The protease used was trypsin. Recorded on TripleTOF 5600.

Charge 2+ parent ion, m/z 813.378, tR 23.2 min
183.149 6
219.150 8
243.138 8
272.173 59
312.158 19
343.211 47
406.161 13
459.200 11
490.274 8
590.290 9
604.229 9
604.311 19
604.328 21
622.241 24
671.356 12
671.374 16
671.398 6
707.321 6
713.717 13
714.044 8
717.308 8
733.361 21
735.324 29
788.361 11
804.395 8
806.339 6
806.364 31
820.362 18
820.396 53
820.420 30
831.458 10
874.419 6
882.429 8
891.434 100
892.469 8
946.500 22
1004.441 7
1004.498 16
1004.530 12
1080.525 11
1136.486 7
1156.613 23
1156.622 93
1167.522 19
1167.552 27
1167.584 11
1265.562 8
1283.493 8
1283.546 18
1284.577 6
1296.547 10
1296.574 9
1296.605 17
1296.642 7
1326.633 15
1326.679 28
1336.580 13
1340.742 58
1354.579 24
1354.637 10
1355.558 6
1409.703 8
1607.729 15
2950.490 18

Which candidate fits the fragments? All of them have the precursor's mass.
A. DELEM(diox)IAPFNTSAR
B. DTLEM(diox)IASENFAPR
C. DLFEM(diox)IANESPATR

Answer: B

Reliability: good
Peak annotations:
- internal LE, 243.138
- y2, 272.173
- b3-H2O, 312.158
- y3, 343.211
- internal LEM(diox), 406.161
- b4, 459.200
- y4, 490.274
- b5-H2O, 604.229
- y5, 604.328
- b5, 622.241
- a6, 707.321
- b6-H2O, 717.308
- y6, 733.361
- b6, 735.324
- b7-H2O, 788.361
- parent-H2O²⁺, 804.395
- b7, 806.364
- y7, 820.396
- y8-NH3, 874.419
- y8, 891.434
- b9-H2O, 1004.441
- y9, 1004.530
- b10, 1136.486
- y10, 1167.552
- b11-H2O, 1265.562
- b11, 1283.546
- y11, 1296.574
- b12-H2O, 1336.580
- b12, 1354.579
- y12, 1409.703